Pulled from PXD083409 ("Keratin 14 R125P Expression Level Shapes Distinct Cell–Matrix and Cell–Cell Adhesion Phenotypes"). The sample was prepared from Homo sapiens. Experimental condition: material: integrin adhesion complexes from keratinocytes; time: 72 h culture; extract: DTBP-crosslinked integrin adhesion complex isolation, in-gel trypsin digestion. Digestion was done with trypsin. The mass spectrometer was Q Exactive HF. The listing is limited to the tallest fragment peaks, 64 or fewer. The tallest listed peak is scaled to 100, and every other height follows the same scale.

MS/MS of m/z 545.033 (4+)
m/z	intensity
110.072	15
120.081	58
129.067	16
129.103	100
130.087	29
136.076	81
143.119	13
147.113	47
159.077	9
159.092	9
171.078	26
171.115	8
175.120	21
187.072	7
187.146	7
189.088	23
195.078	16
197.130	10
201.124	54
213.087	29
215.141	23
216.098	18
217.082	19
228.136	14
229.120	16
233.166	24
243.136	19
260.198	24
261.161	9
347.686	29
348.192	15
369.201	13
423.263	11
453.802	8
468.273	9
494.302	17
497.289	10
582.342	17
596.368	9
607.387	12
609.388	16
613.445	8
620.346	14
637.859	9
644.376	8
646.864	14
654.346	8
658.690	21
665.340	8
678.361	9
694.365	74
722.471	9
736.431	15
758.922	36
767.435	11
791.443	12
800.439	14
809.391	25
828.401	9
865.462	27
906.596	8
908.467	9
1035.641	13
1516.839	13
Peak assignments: 175.120 is y1 +R | 369.201 is y3 +HG | 468.273 is y4 +V | 694.365 is y6 +PE | 347.686 is y6++ | 809.391 is y7 +D | 908.467 is y8 +V | 261.161 is b2 +FL | 665.340 is b5 +EFQ | 828.401 is b6 +Y | 233.166 is a2 | 216.098 is int. TGG | 228.136 is int. GGL | 110.072 is Imm-H | 120.081 is Imm-F | 136.076 is Imm-Y
Possible identities:
1. FLEFQYLTGGLVDPEVHGR | 99%
Modified residues: none
Formula: C101H149N25O29
Monoisotopic mass: 2176.0953 Da
Share of listed intensity explained: 32%
Bond coverage: 9 of 18
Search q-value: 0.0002
Source protein: Desmoplakin (DSP, P15924)
Position in protein: 2726-2744
Species: Homo sapiens